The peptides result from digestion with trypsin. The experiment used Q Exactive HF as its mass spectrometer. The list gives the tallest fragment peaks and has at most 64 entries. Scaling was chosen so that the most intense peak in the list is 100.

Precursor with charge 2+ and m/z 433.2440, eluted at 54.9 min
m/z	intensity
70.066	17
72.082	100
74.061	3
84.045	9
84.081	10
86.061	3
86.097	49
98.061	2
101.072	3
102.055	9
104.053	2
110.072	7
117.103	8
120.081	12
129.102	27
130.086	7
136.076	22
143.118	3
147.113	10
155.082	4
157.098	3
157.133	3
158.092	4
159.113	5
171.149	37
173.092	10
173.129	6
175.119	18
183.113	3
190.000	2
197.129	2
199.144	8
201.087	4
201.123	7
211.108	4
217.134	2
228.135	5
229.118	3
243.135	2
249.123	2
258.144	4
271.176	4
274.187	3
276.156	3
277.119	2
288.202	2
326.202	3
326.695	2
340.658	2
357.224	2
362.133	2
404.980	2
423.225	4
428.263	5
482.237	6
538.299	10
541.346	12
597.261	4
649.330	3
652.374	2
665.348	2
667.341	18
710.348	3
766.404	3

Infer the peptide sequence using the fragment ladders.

Precursor m/z 433.2440 at 2+ works out to 864.473 Da neutral mass.

y-ion series, C-terminus onward, starting at 19.018 (water plus a proton):
y1 175.119: +156.101 = R
y2 288.202: +113.083 = L/I
y4 538.299: +250.097 = a mass that would fit S + Y
y5 667.341: +129.042 = E
y6 766.404: +99.063 = V
Whole peptide (MH+) minus the last y ion: 99.08 = V

Together the steps give VVE[gap 250.097]LR, with each open stretch written as its mass. Read L as L or I.

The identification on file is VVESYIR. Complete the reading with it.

SY weighs 250.095, for the gap of 250.097.
Whole peptide: calculated 864.471 Da, measured 864.473.

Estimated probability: 0.98
Ions assigned:
  175.119 y_1
  288.202 y_2
  538.299 y_4
  667.341 y_5
  766.404 y_6
  199.144 b_2
  158.092 y_1-NH3
  271.176 y_2-NH3
  649.330 y_5-H2O
  171.149 a_2
  201.123 int VE-CO
  211.108 int VE-H2O
  229.118 int VE
  72.082 imm. V
  84.045 imm. E-H2O
  86.097 imm. L/I
  102.055 imm. E
  136.076 imm. Y